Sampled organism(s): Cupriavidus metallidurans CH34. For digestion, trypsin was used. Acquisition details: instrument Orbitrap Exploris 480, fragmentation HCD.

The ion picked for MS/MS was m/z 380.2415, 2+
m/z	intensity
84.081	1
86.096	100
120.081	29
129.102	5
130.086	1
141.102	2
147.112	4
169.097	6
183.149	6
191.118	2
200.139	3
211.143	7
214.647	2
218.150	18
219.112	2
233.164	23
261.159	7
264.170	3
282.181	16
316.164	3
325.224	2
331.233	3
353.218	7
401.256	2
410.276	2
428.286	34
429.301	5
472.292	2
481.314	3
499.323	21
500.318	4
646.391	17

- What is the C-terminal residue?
  Lysine (K).

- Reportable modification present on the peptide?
  No modifications to list.

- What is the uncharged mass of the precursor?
  First m/z − 1.00728, then × 2: 758.468 Da.

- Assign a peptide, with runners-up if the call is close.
  IFAPLAK - firm, 99%

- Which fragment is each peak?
  imm. K-NH3 = 84.081 | imm. L/I = 86.096 | imm. F = 120.081 | y_1-H2O = 129.102 | y_1-NH3 = 130.086 | internal AP-CO = 141.102 | y_1 = 147.112 | internal AP = 169.097 | internal PL-CO = 183.149 | internal FA-CO = 191.118 | y_2-H2O = 200.139 | internal PL = 211.143 | y_4++ = 214.647 | y_2 = 218.150 | internal FA = 219.112 | a_2 = 233.164 | b_2 = 261.159 | internal APL = 282.181 | internal FAP = 316.164 | y_3 = 331.233 | internal APLA = 353.218 | y_4-H2O = 410.276 | y_4 = 428.286 | y_5 = 499.323 | y_6 = 646.391

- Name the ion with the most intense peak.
  Identity of m/z 86.096: imm. L/I - the immonium ion of leucine or isoleucine.